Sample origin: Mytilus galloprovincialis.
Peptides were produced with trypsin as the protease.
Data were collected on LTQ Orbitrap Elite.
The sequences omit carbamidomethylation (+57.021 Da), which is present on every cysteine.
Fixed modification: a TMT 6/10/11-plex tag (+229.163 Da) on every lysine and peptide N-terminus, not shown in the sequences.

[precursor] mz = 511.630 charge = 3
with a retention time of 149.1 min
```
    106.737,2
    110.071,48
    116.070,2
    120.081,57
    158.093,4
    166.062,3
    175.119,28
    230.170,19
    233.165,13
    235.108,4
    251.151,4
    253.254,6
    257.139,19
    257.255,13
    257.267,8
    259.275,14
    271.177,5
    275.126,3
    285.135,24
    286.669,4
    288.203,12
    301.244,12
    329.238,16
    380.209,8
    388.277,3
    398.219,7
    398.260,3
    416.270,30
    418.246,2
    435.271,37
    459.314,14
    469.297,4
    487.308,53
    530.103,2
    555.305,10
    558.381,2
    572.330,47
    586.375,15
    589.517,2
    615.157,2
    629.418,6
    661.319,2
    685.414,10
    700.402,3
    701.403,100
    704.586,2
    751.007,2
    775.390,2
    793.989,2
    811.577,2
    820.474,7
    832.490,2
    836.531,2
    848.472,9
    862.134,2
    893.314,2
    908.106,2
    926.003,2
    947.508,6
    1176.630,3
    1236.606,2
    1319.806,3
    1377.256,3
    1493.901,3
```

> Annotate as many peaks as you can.
175.12 y1; 288.20 y2; 435.27 y3; 572.33 y4; 286.67 y4^2; 685.41 y5; 832.49 y6; 947.51 y7; 329.24 b1; 416.27 b2; 487.31 b3; 586.38 b4; 701.40 b5; 848.47 b6; 158.09 y1-NH3; 271.18 y2-NH3; 418.25 y3-NH3; 555.31 y4-NH3; 398.26 b2-H2O; 469.30 b3-H2O; 301.24 a1; 388.28 a2; 459.31 a3; 558.38 a4; 820.47 a6; 251.15 IH internal; 257.14 HF-CO internal; 285.14 HF internal; 398.22 FIH internal; 110.07 Imm-H; 120.08 Imm-F; 230.17 intact tag

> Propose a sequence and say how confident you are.
VSAVDFIHFIR
Match probability: 99%